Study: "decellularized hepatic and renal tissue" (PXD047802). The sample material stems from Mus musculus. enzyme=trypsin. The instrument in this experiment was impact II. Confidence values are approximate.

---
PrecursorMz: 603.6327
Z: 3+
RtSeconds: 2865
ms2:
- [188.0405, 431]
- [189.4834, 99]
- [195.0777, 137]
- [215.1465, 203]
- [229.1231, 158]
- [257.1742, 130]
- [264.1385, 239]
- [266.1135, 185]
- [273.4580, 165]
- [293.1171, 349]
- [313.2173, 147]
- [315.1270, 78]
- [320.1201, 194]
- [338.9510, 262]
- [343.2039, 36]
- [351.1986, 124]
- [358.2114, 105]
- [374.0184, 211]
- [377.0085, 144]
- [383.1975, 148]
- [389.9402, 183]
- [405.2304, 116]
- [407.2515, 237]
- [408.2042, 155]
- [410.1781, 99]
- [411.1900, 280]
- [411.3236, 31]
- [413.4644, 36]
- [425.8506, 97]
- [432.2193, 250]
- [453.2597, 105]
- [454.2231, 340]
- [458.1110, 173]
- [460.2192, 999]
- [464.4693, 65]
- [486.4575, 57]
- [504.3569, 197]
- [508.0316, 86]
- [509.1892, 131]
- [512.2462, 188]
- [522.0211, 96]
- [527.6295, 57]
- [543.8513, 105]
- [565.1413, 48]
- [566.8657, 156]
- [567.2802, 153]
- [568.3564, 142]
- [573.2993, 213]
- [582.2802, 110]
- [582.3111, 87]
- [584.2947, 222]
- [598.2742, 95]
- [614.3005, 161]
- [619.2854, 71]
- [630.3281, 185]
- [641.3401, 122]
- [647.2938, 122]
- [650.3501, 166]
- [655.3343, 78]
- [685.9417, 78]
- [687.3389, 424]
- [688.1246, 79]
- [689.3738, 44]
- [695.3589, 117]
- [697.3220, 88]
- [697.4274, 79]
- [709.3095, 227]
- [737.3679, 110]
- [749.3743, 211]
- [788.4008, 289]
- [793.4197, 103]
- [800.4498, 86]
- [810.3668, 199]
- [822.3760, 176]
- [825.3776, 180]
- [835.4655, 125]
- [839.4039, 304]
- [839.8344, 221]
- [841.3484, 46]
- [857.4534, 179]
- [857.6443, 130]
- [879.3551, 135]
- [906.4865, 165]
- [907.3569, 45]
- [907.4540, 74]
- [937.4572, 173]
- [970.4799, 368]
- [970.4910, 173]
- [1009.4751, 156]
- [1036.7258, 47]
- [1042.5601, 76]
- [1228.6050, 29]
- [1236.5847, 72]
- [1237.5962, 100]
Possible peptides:
#1 EGPLGQP(+15.99)GSP(+15.99)GLGGLP(+15.99)GDR | 0.70
Precursor neutral mass: 1807.876 Da
Peak annotations:
460.2192	y4
573.2993	y5
630.3281	y6
687.3389	y7
857.4534	y9
970.4910	y10
614.3005	y13++
454.2231	b5
582.2802	b6
839.4039	b9
1009.4751	b11
1236.5847	b14
266.1135	b3-H2O
822.3760	b9-NH3
1237.5962	b14 13C